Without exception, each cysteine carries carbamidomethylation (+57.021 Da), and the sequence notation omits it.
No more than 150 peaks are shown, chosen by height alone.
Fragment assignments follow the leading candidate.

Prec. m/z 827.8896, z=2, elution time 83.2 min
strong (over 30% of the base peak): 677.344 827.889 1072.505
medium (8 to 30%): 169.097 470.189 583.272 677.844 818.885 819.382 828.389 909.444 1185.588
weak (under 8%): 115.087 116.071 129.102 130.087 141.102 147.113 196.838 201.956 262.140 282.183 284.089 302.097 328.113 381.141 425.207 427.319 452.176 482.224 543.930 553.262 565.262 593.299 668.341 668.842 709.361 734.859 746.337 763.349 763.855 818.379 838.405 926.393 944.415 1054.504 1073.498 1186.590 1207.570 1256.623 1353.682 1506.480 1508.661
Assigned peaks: 147.113 -> y1, 262.140 -> y2, 425.207 -> y3, 482.224 -> y4, 553.262 -> y5, 709.361 -> y6, 838.405 -> y7, 909.444 -> y8, 1072.505 -> y9, 1185.588 -> y10, 593.299 -> y10 2+, 1256.623 -> y11, 1353.682 -> y12, 677.344 -> y12 2+, 734.859 -> y13 2+, 302.097 -> b3, 470.189 -> b5, 583.272 -> b6, 746.337 -> b7, 1508.661 -> b14, 129.102 -> y1-H2O, 130.087 -> y1-NH3, 1054.504 -> y9-H2O, 668.341 -> y12-H2O 2+, 284.089 -> b3-H2O, 381.141 -> b4-H2O, 452.176 -> b5-H2O, 565.262 -> b6-H2O, 818.885 -> precursor-H2O 2+, 827.889 -> precursor 2+, 141.102 -> int PA-CO, 169.097 -> int PA, 282.183 -> int PAI, 668.842 -> y12-H2O 2+ isotope, 677.844 -> y12 2+ isotope, 819.382 -> precursor-H2O 2+ isotope, 828.389 -> precursor 2+ isotope, 1186.590 -> y10 isotope
Assignment: EGDPAIYAERAGYDK
ID confidence: 0.99
Other possibilities: none
PTMs: none
Molecular formula: C72H107N19O26
Calculated monoisotopic mass: 1653.7635 Da
Precursor error: +0.7 ppm
Matched intensity: 94%
Bonds covered: 13 of 14
Protein: Testin (TES, Q9UGI8)
Position in protein: 245-259
Residues the ladder does not order: E1-G2

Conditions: Sample organism: Homo sapiens. Recorded for this sample: material: colorectal tissue, microdissected cells (FFPE); clinical group: normal mucosa. The proteins underwent trypsin digestion. Tandem mass spectra were obtained by HCD.